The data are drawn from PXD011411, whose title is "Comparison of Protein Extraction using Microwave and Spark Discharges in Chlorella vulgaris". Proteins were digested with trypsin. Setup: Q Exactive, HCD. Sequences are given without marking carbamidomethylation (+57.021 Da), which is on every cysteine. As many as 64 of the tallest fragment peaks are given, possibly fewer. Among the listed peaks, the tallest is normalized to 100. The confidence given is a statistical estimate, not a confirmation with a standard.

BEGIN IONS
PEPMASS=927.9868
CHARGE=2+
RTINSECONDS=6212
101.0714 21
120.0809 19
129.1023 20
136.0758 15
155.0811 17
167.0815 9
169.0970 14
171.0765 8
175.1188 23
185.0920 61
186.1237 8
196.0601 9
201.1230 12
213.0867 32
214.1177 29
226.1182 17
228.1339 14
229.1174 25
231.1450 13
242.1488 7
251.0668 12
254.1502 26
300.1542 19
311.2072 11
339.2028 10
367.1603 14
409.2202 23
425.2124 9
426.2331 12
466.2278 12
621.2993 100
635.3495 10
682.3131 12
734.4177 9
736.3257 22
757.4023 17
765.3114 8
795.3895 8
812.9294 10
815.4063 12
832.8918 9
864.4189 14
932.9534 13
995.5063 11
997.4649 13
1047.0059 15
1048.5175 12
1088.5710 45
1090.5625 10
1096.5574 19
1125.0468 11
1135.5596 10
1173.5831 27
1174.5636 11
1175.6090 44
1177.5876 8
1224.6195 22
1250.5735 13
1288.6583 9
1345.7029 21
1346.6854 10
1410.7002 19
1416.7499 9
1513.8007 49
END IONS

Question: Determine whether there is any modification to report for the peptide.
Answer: No modifications to list.

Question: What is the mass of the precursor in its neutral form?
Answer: Neutral mass: 1853.959 Da; formula: (m/z − 1.00728) × 2.

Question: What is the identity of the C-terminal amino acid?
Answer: Arginine (R).

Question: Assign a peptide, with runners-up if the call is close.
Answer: GGVQPAGLSPEQVAFLER (0.99)

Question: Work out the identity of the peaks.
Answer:
y14 1513.8007
y9 1088.5710
y10 1175.6090
b3 214.1177
y1 175.1188
Imm-Q 101.0714
y12 1345.7029
Imm-F 120.0809
y14++ 757.4023
internal PAG 226.1182
internal PAGLS 426.2331
y5 635.3495
internal PAGL 339.2028
y6 734.4177
y13 1416.7499
a3 186.1237
internal AGL 242.1488

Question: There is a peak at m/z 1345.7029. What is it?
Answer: The ion observed at m/z 1345.7029 is y12. It represents the last 12 residues (GLSPEQVAFLER), charge 1+.

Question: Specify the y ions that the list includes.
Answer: y1, y5, y6, y9, y10, y12, y13 and y14.

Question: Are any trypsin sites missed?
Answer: No, none.

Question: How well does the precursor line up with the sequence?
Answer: The m/z should be 927.9891 in theory, so the error is -2.4 ppm.